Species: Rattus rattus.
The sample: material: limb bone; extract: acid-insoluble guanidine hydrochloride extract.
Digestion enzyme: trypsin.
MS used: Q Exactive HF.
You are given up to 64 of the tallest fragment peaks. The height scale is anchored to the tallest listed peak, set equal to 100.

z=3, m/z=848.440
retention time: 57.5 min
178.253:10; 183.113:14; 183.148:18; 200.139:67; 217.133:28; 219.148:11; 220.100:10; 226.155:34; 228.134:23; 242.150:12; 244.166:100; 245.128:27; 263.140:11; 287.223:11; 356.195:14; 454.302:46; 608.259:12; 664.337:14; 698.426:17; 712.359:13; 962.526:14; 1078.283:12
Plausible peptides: {"NLQQLHLDHNNLEEFPFPLPK": "probable, 90%"}
Formula: C117H175N31O33
Calculated monoisotopic mass: 2542.2969 Da
Intensity explained: 76%
Backbone bonds with an ion: 6 of 20
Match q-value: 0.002
Source protein: Osteomodulin (Omd, Q9Z1S7)
Measured neutral mass: 2542.298 Da
Peptide ends: one end was not made by the enzyme
Order taken from the database: N1-L2, Q4-N11, L12-F15, P16-F17, P18-L19, P20-K21
What each peak is: 200.139 a(2) | 217.133 internal FP-CO | 226.155 y(2)-H2O | 228.134 b(2) | 242.150 internal LQ | 244.166 y(2) | 245.128 internal FP | 356.195 b(3) | 454.302 y(4) | 664.337 b(11)^2+ | 698.426 y(6) | 712.359 b(12)-NH3^2+